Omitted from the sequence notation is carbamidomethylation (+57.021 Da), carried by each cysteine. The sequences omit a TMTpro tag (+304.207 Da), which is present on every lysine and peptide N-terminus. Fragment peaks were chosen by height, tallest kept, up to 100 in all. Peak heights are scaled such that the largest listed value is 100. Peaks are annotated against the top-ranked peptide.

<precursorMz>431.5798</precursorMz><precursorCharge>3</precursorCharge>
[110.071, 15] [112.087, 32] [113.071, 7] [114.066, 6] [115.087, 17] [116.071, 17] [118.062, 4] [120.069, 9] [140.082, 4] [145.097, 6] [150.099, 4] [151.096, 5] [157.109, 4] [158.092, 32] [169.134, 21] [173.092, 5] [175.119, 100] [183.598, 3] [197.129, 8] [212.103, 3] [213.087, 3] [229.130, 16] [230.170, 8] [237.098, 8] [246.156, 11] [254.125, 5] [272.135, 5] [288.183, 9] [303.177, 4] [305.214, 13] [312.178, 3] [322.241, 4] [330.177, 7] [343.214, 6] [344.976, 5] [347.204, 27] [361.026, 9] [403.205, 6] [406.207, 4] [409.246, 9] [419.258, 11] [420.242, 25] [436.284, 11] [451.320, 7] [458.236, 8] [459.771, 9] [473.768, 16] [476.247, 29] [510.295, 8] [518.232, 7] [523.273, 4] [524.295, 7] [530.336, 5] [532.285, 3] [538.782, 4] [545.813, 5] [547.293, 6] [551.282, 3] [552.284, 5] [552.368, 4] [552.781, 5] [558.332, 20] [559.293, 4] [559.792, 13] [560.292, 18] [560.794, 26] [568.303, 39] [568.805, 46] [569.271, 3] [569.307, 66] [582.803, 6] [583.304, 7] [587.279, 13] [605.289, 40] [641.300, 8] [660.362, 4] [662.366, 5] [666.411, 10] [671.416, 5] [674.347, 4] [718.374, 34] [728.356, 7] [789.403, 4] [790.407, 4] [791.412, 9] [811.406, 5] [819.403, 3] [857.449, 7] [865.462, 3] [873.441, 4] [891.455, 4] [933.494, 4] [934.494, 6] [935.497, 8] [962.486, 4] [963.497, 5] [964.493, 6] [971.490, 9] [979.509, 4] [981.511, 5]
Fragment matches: y1 +R 175.119; y2 +A 246.156; y3 +T 347.204; y4 +E 476.247; y5 +E 605.289; y6 +L 718.374; b1 +N 419.258; b2++ +R 288.183; b4++ +LE 409.246; b5++ +E 473.768; b6++ +T 524.295; y1-H2O 157.109; y1-NH3 158.092; y2-NH3 229.130; y3-NH3 330.177; y4-H2O 458.236; y5-H2O 587.279; y7-NH3 857.449; b2-NH3 558.332; b3-NH3 671.416; imm(R-NH3) 112.087; tag ion 305.214
Possible peptides:
- NRLEETAR [high]
Molecular formula: C47[13C]7H94N16[15N]2O18
Theoretical neutral mass: 1291.7169 Da
Matched intensity: 40%
Precursor neutral mass: 1291.718 Da

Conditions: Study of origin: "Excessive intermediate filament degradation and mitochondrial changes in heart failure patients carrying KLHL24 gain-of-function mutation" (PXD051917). The sample was taken from Homo sapiens. The digest was prepared with trypsin. The instrument was Orbitrap Exploris 480, and the fragmentation method was HCD.